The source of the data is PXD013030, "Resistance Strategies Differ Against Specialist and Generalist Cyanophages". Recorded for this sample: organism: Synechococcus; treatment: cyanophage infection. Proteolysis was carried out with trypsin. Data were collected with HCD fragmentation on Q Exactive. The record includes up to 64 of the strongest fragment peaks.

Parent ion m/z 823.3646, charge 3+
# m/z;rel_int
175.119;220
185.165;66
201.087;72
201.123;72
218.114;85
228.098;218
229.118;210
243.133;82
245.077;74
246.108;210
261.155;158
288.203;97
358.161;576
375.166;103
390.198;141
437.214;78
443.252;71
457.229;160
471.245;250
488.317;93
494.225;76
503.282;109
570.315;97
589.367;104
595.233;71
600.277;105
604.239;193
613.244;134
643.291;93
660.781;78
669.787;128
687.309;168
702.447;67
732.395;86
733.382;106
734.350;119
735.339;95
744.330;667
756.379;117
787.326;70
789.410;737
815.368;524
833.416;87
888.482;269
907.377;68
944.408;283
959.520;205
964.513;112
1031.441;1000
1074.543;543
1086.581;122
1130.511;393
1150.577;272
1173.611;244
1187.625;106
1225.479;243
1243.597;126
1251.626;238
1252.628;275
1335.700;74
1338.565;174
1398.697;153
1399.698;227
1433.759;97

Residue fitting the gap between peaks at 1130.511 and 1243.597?
Observed difference: 113.086. Matching residue: leucine or isoleucine (L/I). Residue mass: 113.084.

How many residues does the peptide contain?
Peptide length = 22 residues.

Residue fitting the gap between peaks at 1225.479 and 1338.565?
The gap comes to 113.086. The residue that fits is leucine or isoleucine (L/I), residue mass 113.084.

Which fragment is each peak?
y1 175.12
y3 437.21
y4 600.28
y5 687.31
y6 744.33
y7 815.37
y8 944.41
y9 1031.44
y10 1130.51
y11 1243.60
b6 735.34
b8 907.38
b11 1225.48
b11²⁺ 613.24
b12 1338.57
b12²⁺ 669.79
b11-H2O²⁺ 604.24
b12-H2O²⁺ 660.78

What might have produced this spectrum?
KM(+15.99)ETTQGDC(+57.02)SALVSEAGSYFDR
Estimated confidence: near certain

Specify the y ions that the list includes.
y1, y3, y4, y5, y6, y7, y8, y9, y10 and y11.

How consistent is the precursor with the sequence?
Compared with the calculated m/z (823.3617), the error amounts to +3.6 ppm.